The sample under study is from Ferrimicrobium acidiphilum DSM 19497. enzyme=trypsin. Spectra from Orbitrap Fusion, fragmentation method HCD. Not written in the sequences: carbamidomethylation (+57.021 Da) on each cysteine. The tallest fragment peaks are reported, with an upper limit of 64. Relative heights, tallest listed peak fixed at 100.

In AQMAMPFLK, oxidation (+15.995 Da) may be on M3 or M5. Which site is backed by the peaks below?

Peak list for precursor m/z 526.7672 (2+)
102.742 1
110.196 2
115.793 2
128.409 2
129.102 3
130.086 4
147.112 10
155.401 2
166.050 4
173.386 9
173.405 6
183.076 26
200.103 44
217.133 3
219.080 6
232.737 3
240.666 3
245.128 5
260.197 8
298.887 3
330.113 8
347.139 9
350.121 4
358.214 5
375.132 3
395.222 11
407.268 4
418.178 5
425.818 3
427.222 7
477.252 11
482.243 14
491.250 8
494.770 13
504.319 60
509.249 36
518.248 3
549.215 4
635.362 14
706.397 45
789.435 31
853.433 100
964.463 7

Localized to M3: AQM(+15.99)AMPFLK. With the modification on M3 there is a fit to b3+ at 347.139, y5+ at 635.362 and y6+ at 706.397; with it on M5 there is not.

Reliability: confident
Peak assignments:
y1+ 147.112
y2+ 260.197
y3+ 407.268
y4+ 504.319
y5+ 635.362
y6+ 706.397
y7+ 853.433
y7++ 427.222
y8++ 491.250
b2+ 200.103
b3+ 347.139
b4+ 418.178
b5+ 549.215
y1-H2O+ 129.102
y1-NH3+ 130.086
y7-CH4SO+ 789.435
y7-CH4SO++ 395.222
y8-NH3+ 964.463
b2-NH3+ 183.076
b3-NH3+ 330.113
prec-CH4SO++ 494.770
prec-NH3++ 518.248
internal PF-CO 217.133
internal M(+15.99)A 219.080
internal PF 245.128
internal M(+15.99)AM 350.121
internal PFL 358.214